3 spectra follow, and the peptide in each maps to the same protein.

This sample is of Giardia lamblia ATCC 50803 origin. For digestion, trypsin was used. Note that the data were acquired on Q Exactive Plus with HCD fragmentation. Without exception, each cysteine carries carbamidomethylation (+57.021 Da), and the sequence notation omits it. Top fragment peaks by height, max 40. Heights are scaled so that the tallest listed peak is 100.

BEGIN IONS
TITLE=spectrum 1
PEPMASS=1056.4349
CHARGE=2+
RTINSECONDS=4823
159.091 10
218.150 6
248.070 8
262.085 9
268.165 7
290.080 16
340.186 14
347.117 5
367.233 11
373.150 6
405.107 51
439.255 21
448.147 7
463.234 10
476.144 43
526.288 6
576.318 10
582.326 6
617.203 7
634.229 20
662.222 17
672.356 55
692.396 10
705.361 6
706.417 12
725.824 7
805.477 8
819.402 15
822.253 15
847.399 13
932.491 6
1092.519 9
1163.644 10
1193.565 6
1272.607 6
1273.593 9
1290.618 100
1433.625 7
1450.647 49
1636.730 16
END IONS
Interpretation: CEDAWCPTCINELNMAK
Confidence in the match: very strong
Annotation:
| m/z | ion |
|---|---|
| 159.09 | imm W |
| 218.15 | y2 |
| 262.09 | a2 |
| 290.08 | b2 |
| 347.12 | WC internal |
| 373.15 | DAW internal |
| 405.11 | b3 |
| 448.15 | a4 |
| 463.23 | y4 |
| 476.14 | b4 |
| 576.32 | y5 |
| 634.23 | a5 |
| 662.22 | b5 |
| 705.36 | y6 |
| 725.82 | y12 2+ |
| 819.40 | y7 |
| 822.25 | b6 |
| 932.49 | y8 |
| 1092.52 | y9 |
| 1193.57 | y10 |
| 1272.61 | y11-H2O |
| 1273.59 | y11-NH3 |
| 1290.62 | y11 |
| 1433.63 | y12-NH3 |
| 1450.65 | y12 |
| 1636.73 | y13 |

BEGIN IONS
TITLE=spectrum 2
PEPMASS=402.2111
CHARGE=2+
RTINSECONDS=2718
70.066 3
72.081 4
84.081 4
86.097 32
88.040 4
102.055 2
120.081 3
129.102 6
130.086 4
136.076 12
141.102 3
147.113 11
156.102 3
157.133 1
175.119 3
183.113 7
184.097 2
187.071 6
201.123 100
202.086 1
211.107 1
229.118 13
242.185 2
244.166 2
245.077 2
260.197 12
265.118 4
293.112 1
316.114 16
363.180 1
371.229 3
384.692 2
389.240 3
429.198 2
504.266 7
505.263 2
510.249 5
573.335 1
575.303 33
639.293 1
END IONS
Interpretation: DLADEIK
Confidence in the match: very strong
Annotation:
| m/z | ion |
|---|---|
| 84.08 | imm K-NH3 |
| 86.10 | imm L/I |
| 88.04 | a1 |
| 102.06 | imm E |
| 129.10 | y1-H2O |
| 130.09 | y1-NH3 |
| 147.11 | y1 |
| 187.07 | AD internal |
| 201.12 | a2 |
| 211.11 | b2-H2O |
| 229.12 | b2 |
| 242.19 | y2-H2O |
| 245.08 | DE internal |
| 260.20 | y2 |
| 316.11 | ADE internal |
| 371.23 | y3-H2O |
| 389.24 | y3 |
| 429.20 | LADE internal |
| 504.27 | y4 |
| 575.30 | y5 |
| 639.29 | b6-H2O |

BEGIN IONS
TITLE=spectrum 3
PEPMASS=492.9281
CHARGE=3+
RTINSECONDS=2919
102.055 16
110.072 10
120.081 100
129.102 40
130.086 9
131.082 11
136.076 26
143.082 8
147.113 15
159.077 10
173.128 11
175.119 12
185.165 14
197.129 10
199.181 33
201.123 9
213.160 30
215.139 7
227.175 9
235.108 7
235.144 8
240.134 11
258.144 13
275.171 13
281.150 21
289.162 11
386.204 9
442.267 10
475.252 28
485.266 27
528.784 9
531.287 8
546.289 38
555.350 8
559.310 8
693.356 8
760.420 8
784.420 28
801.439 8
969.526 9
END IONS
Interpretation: KLAELNDFAAEQK
Confidence in the match: very strong
Annotation:
| m/z | ion |
|---|---|
| 102.06 | imm E |
| 120.08 | imm F |
| 129.10 | y1-H2O |
| 130.09 | y1-NH3 |
| 143.08 | AA internal |
| 147.11 | y1 |
| 258.14 | y2-NH3 |
| 275.17 | y2 |
| 386.20 | y3-H2O |
| 442.27 | b4 |
| 475.25 | y4 |
| 546.29 | y5 |
| 555.35 | b5 |
| 693.36 | y6 |
| 784.42 | b7 |

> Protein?
Uncharacterized protein (GL50803_0024537, A8BML6, Giardia intestinalis).

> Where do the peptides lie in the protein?
CEDAWCPTCINELNMAK (143-159), KLAELNDFAAEQK (304-316), DLADEIK (365-371).

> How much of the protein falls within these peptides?
37 of 515 residues, which is 7%.